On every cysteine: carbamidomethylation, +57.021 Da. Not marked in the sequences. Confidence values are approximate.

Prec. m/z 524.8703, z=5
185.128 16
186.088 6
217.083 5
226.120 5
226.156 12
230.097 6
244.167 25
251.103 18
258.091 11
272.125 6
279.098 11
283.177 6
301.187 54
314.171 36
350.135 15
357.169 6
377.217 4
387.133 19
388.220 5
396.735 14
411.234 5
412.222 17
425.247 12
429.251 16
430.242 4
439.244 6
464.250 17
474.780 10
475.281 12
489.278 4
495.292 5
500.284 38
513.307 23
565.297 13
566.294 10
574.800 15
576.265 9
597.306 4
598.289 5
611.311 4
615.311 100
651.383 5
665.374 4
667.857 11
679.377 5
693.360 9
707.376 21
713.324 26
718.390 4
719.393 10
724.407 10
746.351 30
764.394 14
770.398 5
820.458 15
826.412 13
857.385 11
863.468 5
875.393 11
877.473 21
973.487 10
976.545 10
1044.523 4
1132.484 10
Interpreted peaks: 244.167 is y2 +PK | 301.187 is y3 +G | 429.251 is y4 +Q | 500.284 is y5 +A | 615.311 is y6 +D | 746.351 is y7 +M | 875.393 is y8 +E | 1132.484 is y10 +PC | 707.376 is b6 | 820.458 is b7 +L | 877.473 is b8 +G | 439.244 is b8 2+ | 976.545 is b9 +V | 574.800 is b11 2+ +GD | 226.156 is y2-H2O | 283.177 is y3-H2O | 411.234 is y4-H2O | 412.222 is y4-NH3 | 597.306 is y6-H2O | 598.289 is y6-NH3 | 857.385 is y8-H2O | 489.278 is b4-H2O | 430.242 is b8-H2O 2+ | 566.294 is b11-NH3 2+ | 679.377 is b13-H2O 2+ | 185.128 is internal AL | 186.088 is internal QG | 217.083 is internal SE | 230.097 is internal PC-CO | 258.091 is internal PC | 272.125 is internal VGD | 314.171 is internal EAL | 387.133 is internal PCE
First choice: KYKSEALGVGDVKLPCEMDAQGPK (confident, 99%)
Chemical formula: C113H186N30O37S2; Precursor mass error: +4.4 ppm; Matched intensity: 64%; Cleavages seen: 13 of 23; Protein match: Testin (TES, Q9UGI8); Residues: 181-204; Protein's organism: Homo sapiens; Measured neutral mass: 2619.315 Da

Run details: The sample was obtained from Homo sapiens. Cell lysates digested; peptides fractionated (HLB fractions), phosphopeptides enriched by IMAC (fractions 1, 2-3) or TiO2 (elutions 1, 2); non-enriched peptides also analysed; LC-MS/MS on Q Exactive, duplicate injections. Sample conditions: material: cultured colon cancer cells; method: Q Exactive LC-MS/MS. The protease here was trypsin. Note that fragmentation was by HCD.